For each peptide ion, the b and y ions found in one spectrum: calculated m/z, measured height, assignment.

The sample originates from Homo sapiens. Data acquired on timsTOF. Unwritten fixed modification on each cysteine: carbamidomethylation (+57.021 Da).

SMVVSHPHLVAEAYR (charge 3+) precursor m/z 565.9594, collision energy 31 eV
318.15 (23.6) b3
409.22 (10.3) y3
417.22 (37.8) b4
528.29 (30.9) y9++
538.26 (27.9) y4
596.81 (39.1) y10++
609.30 (79.8) y5
640.33 (56.2) y11++
689.86 (100.0) y12++
708.37 (33.1) y6
739.40 (95.7) y13++
821.45 (21.0) y7
875.42 (17.6) b8
958.51 (34.3) y8
1055.56 (35.2) y9

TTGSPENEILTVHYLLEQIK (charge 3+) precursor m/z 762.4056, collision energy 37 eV
388.26 (50.0) y3
517.30 (44.6) y4
522.30 (92.7) y8++
573.25 (100.0) b6
622.36 (75.4) y10++
630.38 (56.3) y5
678.90 (72.7) y11++
687.29 (71.8) b7
735.44 (75.4) y12++
828.42 (37.3) b15++
856.98 (71.8) y14++
906.53 (38.2) y7
970.03 (56.3) y16++
1013.51 (35.4) b18++
1042.06 (70.9) y18++
1043.59 (65.5) y8
1142.66 (31.8) y9

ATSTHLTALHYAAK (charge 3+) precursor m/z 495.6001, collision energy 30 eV
218.15 (40.1) y2
289.19 (100.0) y3
437.74 (17.9) y8++
589.31 (14.8) y5
611.31 (49.4) b6
613.34 (75.9) y11++
634.33 (44.4) b12++
656.85 (71.6) y12++
702.39 (20.4) y6
707.38 (30.9) y13++
773.43 (17.3) y7
874.48 (26.5) y8
896.48 (15.4) b9
987.56 (12.3) y9

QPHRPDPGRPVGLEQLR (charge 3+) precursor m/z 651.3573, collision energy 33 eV
416.26 (21.0) y3
519.28 (22.8) b4
521.27 (37.1) b9++
611.36 (100.0) y11++
715.41 (14.3) y6
717.40 (29.0) y13++
731.36 (71.9) b6
814.48 (14.3) y7
911.53 (21.4) y8